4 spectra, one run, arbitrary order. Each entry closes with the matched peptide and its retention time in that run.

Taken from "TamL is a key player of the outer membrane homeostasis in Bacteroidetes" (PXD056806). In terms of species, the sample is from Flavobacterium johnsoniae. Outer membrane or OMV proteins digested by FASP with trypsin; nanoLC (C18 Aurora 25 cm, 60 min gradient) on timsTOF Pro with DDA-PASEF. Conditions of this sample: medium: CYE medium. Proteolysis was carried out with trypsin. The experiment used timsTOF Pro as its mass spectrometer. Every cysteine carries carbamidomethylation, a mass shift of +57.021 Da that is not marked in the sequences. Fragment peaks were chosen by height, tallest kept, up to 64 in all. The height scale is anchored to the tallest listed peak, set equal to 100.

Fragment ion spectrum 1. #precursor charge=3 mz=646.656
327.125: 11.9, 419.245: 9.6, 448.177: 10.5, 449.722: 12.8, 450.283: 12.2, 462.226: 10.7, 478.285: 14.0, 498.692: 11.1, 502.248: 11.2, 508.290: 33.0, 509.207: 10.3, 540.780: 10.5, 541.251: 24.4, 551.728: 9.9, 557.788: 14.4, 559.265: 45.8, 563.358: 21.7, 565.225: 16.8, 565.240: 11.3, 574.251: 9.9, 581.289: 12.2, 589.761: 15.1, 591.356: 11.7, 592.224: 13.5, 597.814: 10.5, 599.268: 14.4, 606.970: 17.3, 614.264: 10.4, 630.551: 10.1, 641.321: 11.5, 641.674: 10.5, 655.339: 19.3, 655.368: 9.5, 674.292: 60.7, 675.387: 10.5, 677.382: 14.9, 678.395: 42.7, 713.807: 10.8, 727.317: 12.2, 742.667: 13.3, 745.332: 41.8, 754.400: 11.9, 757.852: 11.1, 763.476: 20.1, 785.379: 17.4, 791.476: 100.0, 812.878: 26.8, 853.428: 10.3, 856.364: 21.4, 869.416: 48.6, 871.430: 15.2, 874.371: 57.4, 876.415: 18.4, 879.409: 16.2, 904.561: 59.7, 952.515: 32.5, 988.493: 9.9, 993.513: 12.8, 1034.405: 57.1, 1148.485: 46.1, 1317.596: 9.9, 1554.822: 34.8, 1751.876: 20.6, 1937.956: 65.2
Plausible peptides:
* TVIGHLGIICEADGMHSK (very high, 99%)
Ions assigned: 502.248 is y4, 508.290 is b5, 541.251 is y5-H2O, 559.265 is y5, 565.240 is y10-H2O++, 574.251 is y10++, 674.292 is y6, 678.395 is b7, 727.317 is y7-H2O, 745.332 is y7, 791.476 is b8, 812.878 is y15++, 856.364 is y8-H2O, 869.416 is y16++, 874.371 is y8, 904.561 is b9, 1034.405 is y9, 1317.596 is y12, 1937.956 is prec
Eluted at 55.7 min

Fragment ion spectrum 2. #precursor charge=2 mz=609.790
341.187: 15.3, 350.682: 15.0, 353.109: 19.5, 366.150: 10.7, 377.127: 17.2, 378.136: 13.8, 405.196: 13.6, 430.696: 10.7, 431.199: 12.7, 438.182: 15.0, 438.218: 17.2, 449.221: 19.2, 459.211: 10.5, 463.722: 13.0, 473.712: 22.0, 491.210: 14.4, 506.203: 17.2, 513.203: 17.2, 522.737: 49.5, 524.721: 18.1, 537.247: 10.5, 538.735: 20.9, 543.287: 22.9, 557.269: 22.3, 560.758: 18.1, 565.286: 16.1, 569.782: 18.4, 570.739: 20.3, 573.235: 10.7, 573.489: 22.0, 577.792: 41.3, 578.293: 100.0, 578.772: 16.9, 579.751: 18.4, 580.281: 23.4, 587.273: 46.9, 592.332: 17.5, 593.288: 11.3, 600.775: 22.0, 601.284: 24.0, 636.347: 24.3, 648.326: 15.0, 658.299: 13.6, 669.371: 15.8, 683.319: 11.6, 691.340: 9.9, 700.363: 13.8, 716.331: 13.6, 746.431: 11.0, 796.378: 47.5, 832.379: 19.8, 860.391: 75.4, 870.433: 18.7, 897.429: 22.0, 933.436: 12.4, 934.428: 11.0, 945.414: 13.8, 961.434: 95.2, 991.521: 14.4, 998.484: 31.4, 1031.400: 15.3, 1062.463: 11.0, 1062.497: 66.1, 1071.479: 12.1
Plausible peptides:
* GVTTCQLHM(ox)R (very high, 98%)
Ions assigned: 341.187 is b4-H2O, 350.682 is y5++, 430.696 is y6++, 449.221 is b8++, 459.211 is y3, 522.737 is b9++, 577.792 is prec-CH4SO++, 600.775 is prec-H2O++, 601.284 is prec-NH3++, 683.319 is y5-NH3, 700.363 is y5, 860.391 is y6, 897.429 is b8, 961.434 is y7, 998.484 is y8-CH4SO, 1062.497 is y8
Eluted at 17.5 min

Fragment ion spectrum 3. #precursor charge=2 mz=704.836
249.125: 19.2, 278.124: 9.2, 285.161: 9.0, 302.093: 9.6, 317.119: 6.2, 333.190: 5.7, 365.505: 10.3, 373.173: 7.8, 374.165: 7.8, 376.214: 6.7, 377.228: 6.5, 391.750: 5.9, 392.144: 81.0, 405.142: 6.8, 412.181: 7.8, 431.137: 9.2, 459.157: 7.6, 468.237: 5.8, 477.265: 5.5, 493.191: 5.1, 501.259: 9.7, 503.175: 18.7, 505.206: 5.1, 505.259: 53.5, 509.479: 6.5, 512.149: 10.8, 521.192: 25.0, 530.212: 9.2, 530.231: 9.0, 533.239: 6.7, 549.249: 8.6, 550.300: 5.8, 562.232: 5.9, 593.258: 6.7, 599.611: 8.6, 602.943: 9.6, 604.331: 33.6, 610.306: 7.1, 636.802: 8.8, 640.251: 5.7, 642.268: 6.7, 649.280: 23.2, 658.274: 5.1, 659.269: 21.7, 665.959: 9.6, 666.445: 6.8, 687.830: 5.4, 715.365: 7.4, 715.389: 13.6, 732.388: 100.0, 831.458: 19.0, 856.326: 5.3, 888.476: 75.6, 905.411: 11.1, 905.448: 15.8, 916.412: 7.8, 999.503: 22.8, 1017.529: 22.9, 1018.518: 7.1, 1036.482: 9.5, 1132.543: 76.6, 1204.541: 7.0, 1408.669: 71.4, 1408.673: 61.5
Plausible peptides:
* FEDEGVQVETGAK (very high, 99%)
Ions assigned: 249.125 is a2, 376.214 is y4, 392.144 is b3, 431.137 is int EDEG, 493.191 is a4, 503.175 is b4-H2O, 505.259 is y5, 521.192 is b4, 604.331 is y6, 659.269 is b6-H2O, 715.365 is y7-NH3, 732.388 is y7, 831.458 is y8, 888.476 is y9, 999.503 is y10-H2O, 1017.529 is y10, 1132.543 is y11
Eluted at 30.6 min

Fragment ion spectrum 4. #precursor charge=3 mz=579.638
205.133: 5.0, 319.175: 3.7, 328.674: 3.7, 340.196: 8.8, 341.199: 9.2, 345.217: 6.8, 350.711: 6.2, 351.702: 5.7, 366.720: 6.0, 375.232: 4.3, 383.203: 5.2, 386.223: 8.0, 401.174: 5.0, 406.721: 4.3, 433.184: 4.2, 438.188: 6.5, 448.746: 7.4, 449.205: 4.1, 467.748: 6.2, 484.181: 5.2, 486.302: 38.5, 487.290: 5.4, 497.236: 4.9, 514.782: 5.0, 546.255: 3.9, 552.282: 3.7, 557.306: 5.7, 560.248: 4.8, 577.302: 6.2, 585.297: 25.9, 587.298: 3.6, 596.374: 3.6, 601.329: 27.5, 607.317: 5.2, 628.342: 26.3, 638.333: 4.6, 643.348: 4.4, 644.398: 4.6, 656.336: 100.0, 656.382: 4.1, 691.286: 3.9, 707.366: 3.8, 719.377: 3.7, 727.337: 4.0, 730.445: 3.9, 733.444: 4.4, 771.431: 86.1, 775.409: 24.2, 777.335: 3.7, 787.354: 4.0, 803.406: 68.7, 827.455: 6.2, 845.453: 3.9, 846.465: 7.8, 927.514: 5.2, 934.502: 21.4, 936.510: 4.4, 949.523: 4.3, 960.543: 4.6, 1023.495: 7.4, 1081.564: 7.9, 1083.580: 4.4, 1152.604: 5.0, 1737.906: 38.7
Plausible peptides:
* RDEAIAFYGLDPNKK (very high, 99%)
Ions assigned: 328.674 is b6++, 340.196 is int PNK, 386.223 is y7++, 401.174 is b3, 449.205 is int YGLD, 467.748 is y8++, 486.302 is y4, 557.306 is a5, 585.297 is b5, 601.329 is y5, 628.342 is a6, 638.333 is b6-H2O, 656.336 is b6, 771.431 is y7, 775.409 is a7, 803.406 is b7, 934.502 is y8, 1023.495 is b9, 1081.564 is y9, 1152.604 is y10
Eluted at 50.5 min